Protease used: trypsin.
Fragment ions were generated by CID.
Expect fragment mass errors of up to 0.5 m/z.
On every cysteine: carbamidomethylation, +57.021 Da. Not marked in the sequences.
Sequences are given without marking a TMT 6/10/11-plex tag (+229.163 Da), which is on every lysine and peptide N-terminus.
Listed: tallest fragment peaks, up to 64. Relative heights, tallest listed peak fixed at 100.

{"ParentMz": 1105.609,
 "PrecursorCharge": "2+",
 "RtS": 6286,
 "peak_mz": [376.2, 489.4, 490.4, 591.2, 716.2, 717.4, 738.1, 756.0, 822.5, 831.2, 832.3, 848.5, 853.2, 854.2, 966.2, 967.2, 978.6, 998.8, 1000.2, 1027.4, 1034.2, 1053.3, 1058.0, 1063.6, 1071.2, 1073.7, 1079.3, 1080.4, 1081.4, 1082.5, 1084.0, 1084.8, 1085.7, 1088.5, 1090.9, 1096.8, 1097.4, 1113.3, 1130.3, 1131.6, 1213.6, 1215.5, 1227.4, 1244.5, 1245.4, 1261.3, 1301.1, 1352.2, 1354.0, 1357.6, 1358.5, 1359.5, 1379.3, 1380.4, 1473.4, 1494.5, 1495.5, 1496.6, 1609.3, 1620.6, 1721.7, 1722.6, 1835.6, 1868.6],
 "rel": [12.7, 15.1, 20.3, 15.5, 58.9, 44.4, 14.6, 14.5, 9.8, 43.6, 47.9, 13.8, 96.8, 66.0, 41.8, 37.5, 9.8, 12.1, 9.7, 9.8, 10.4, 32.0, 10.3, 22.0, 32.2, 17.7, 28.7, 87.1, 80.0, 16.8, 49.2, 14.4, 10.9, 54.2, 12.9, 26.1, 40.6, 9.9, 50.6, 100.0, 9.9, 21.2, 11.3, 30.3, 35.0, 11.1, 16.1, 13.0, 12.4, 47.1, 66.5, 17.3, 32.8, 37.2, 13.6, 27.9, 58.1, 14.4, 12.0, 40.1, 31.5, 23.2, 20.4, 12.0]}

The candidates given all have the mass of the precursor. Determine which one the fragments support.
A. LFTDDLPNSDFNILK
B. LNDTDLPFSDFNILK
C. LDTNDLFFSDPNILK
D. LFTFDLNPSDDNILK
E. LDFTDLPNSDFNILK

D (LFTFDLNPSDDNILK).

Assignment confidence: almost certain, 99%
What each peak is: y1 = 376.2, b3 = 591.2, y4 = 716.2, b4 = 738.1, y5 = 831.2, b5 = 853.2, b5 M+1 = 854.2, b6 = 966.2, b7 = 1080.4, y8-NH3 = 1113.3, y8 = 1130.3, y9-NH3 = 1227.4, y9 = 1244.5, y10 = 1357.6, b10 = 1379.3, b11 = 1494.5, b13 = 1721.7, b13 M+1 = 1722.6